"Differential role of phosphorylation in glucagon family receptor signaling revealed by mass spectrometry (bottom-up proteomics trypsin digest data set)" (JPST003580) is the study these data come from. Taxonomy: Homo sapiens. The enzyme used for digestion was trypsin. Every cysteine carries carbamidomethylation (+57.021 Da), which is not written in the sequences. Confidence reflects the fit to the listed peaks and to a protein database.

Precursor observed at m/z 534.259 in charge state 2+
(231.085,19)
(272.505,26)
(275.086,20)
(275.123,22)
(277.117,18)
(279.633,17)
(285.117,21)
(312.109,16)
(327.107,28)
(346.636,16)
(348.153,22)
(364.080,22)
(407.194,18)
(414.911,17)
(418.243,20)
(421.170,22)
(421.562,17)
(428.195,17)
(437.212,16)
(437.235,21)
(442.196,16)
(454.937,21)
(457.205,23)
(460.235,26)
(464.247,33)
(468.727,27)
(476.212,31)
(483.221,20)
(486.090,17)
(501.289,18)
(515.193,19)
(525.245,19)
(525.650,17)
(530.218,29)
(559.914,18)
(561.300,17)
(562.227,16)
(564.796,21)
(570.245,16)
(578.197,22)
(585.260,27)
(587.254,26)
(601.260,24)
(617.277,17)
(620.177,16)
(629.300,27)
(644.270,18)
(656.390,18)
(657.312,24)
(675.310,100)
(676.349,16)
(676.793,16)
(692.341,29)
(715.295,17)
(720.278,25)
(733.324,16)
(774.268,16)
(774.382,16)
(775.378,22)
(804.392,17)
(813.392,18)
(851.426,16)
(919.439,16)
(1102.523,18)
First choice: AQQEFAAGVF
Posterior probability: 50%
Runners-up: n/a
Neutral mass: 1066.503 Da
Ions assigned: 457.205 [b4+] | 464.247 [y5+] | 587.254 [b5-NH3+] | 657.312 [b6-H2O+] | 675.310 [b6+]